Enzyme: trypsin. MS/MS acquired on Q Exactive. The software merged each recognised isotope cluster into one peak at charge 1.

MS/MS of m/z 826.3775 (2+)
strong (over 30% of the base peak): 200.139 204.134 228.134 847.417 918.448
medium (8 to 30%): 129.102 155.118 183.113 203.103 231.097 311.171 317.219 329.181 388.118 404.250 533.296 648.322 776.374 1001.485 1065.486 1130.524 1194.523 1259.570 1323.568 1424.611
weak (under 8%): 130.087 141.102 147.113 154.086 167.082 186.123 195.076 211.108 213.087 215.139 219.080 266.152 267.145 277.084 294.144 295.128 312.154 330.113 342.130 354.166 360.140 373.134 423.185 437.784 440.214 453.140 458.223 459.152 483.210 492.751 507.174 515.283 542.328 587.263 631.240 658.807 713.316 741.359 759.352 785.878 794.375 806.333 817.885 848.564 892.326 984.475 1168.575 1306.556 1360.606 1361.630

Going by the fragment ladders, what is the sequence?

Taking the precursor at m/z 826.3775 with its charge of 2+, we get a neutral mass of 1650.740 Da.

y-ion ladder, read starting at the C-terminus, from H2O plus a proton (19.018):
y1 147.113: +128.095 = K
y2 204.134: +57.021 = G
y3 317.219: +113.085 = L/I
y4 404.250: +87.031 = S
y5 533.296: +129.046 = E
y6 648.322: +115.026 = D
y7 776.374: +128.052 = Q
y8 847.417: +71.043 = A
y9 918.448: +71.031 = A
y10 1065.486: +147.038 = M(+15.99)
y11 1194.523: +129.037 = E
y12 1323.568: +129.045 = E
y13 1424.611: +101.043 = T
Interval from the last y ion to the full peptide (MH+): 227.14 = a gap consistent with A + R, or L/I + N, or Q + V

b series, N-terminal end first, starting from the mass of a proton (1.007):
b2 228.134: +227.127 = a gap consistent with A + R, or L/I + N, or Q + V
b3 329.181: +101.047 = T
b4 458.223: +129.042 = E
b5 587.263: +129.040 = E

Sequence with mass gaps: <gap 227.127>TEEM[Oxidation]AAQDESLGK. Any L could be I.

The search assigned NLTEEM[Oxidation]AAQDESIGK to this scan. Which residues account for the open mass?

NL accounts for the 227.127 gap (calc. 227.127).
The whole peptide comes to 1650.741 Da, against 1650.740 measured.

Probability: 99%
Interpreted peaks: y1 +K at 147.113 | y2 +G at 204.134 | y3 +I at 317.219 | y4 +S at 404.250 | y5 +E at 533.296 | y6 +D at 648.322 | y7 +Q at 776.374 | y8 +A at 847.417 | y9 +A at 918.448 | y10 +M[Oxidation] at 1065.486 | y11 +E at 1194.523 | y12 +E at 1323.568 | y13 +T at 1424.611 | b2 +NL at 228.134 | b3 +T at 329.181 | b4 +E at 458.223 | b5 +E at 587.263 | y1-H2O at 129.102 | y1-NH3 at 130.087 | y2-H2O at 186.123 | y5-H2O at 515.283 | y7-NH3 at 759.352 | y10-CH4SO at 1001.485 | y11-CH4SO at 1130.524 | y12-CH4SO at 1259.570 | y12-NH3 at 1306.556 | b2-NH3 at 211.108 | b3-H2O at 311.171 | b3-NH3 at 312.154 | b4-H2O at 440.214 | a2 at 200.139 | p-CH4SO 2+ at 794.375 | int TE-CO at 203.103 | int TE-H2O at 213.087 | int LT at 215.139 | int M[Oxidation]A at 219.080 | int TE at 231.097 | int EM[Oxidation] at 277.084 | int TEE-H2O at 342.130 | int TEE at 360.140 | int QDE at 373.134 | int TEEM[Oxidation] at 507.174